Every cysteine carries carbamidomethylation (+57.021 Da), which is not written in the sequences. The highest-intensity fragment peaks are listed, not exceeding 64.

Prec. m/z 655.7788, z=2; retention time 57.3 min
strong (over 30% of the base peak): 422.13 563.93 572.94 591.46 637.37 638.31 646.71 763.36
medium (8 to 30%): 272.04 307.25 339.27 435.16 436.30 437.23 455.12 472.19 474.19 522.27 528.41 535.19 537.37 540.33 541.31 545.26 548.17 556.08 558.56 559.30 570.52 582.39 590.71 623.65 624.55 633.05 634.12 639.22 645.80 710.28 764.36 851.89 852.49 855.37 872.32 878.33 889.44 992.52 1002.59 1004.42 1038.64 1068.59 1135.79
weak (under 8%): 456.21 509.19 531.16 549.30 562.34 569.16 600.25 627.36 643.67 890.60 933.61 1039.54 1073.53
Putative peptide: GNFNDPMIDCK, near certain, 99%
Mass error: -0.0 ppm; Share of listed intensity explained: 35%; Bonds covered: 7 of 10; Protein: Glycine--tRNA ligase (glyQS, A0A7V9Z5G5); Observed mass: 1309.543 Da; Specificity: one end was not made by the enzyme
Fragment matches:
- 646.71: precursor-H2O²⁺
- 763.36: y6
- 422.13: y3
- 889.44: b8
- 570.52: y9²⁺
- 548.17: b5
- 992.52: y8
- 307.25: y2
- 878.33: y7
- 535.19: y4
- 764.36: y6 iso1
- 1004.42: b9
- 872.32: b8-NH3
- 549.30: b5 iso1
- 890.60: b8 iso1
- 531.16: b5-NH3

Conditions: This sample is of Thermaerobacillus caldiproteolyticus origin. Culture supernatant after 12 h at 55°C in casein medium; proteins precipitated with TCA/acetone, denatured in guanidine-HCl, reduced, alkylated, trypsin digested, ZipTip C18 desalted; LC-MS/MS on LTQ Orbitrap Elite. Experimental condition: strain: 1A02591; material: culture supernatant (secretome); medium: casein medium (0.3% casein, 0.2% yeast extract, artificial seawater, pH 7.5); time: 12 h growth at 55°C; extract: TCA/acetone precipitated proteins, trypsin digest; genome: JAEILW000000000. The protease used was trypsin. Setup: LTQ Orbitrap Elite, CID. Fragment m/z values are accurate only to about 0.5.